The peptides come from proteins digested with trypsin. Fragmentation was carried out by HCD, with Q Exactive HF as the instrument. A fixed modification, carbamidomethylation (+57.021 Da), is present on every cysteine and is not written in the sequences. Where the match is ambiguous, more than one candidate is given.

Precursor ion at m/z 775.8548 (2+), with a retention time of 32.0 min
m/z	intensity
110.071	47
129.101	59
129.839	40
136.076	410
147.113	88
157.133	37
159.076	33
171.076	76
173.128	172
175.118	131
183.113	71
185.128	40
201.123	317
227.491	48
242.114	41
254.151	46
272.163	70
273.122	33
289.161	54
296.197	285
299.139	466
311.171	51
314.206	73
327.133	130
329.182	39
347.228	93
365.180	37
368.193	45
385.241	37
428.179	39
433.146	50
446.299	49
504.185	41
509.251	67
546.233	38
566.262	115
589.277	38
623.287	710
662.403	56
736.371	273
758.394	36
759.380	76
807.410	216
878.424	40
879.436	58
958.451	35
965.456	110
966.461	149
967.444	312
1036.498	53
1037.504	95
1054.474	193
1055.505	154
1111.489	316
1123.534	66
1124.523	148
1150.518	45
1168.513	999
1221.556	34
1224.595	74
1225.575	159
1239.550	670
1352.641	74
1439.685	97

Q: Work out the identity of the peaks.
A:
ion	m/z
y1-H2O	129.101
Imm-Y	136.076
y1	147.113
a2	299.139
b2	327.133
y3	347.228
b3	428.179
y4	446.299
y8	878.424
y9	965.456
y10	1036.498
y11	1123.534
y12	1224.595

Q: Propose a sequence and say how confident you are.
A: YYTSASGDEMVSLK
Assignment confidence: 0.99

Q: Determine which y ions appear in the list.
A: y1, y3, y4, y8, y9, y10, y11 and y12.

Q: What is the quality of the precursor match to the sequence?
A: A theoretical m/z of 775.8558 puts the error at -1.3 ppm.